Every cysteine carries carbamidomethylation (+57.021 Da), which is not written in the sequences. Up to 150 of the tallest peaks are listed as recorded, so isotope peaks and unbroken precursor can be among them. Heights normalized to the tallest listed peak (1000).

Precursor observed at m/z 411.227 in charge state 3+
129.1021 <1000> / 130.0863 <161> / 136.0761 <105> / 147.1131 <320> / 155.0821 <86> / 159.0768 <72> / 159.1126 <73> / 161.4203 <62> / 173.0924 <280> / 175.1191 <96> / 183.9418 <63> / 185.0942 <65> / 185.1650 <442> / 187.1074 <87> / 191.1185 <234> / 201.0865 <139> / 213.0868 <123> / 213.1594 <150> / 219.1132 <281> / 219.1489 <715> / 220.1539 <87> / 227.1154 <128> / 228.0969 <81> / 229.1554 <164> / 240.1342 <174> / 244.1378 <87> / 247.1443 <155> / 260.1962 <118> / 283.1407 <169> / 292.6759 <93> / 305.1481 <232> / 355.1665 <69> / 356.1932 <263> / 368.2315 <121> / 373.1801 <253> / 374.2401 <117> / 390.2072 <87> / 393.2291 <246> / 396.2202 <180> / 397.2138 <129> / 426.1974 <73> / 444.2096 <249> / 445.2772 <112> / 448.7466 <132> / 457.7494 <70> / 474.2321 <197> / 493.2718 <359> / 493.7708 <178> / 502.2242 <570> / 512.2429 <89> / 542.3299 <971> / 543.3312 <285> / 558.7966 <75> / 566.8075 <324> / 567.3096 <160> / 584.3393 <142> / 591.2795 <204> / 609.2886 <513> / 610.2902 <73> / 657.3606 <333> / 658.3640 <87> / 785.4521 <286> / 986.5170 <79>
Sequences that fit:
  VFAEKDPANIK [almost certain]
Formula: C56H90N14O17
Theoretical neutral mass: 1230.6608 Da
Explained intensity: 51%
Backbone bonds with an ion: 10 of 10
Protein: Glyceraldehyde-3-phosphate dehydrogenase (RvY_09238-1, A0A1D1VB48)
Protein's organism: Ramazzottius varieornatus
What each peak is:
* 129.1021 = y1-H2O
* 542.3299 = y5
* 219.1489 = a2
* 493.2718 = y9²⁺
* 657.3606 = y6
* 566.8075 = y10²⁺
* 147.1131 = y1
* 785.4521 = y7
* 543.3312 = y5 iso1
* 444.2096 = internal AEKD
* 393.2291 = y7²⁺
* 493.7708 = y9²⁺ iso1
* 283.1407 = internal PAN
* 130.0863 = y1-NH3
* 567.3096 = y10²⁺ iso1
* 247.1443 = b2
* 448.7466 = y8-H2O²⁺
* 260.1962 = y2
* 374.2401 = y3
* 445.2772 = y4
* 658.3640 = y6 iso1
* 220.1539 = a2 iso1
* 457.7494 = y8²⁺

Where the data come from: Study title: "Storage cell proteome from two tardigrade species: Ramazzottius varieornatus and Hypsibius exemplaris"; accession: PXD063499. Species listed for the study: Ramazzottius varieornatus and Hypsibius exemplaris. Storage cells from 100 starved adults per replicate isolated in HBSS, filtered (35 µm), processed with iST kit (lysis, trypsin digestion); nanoLC C18 120 min gradient, Orbitrap Exploris 480 with FAIMS (CV -45/-60), DDA HCD. Recorded for this sample: material: storage cells; treatment: starved 48 h. The proteins underwent trypsin digestion. Recorded with HCD fragmentation (instrument: Orbitrap Exploris 480).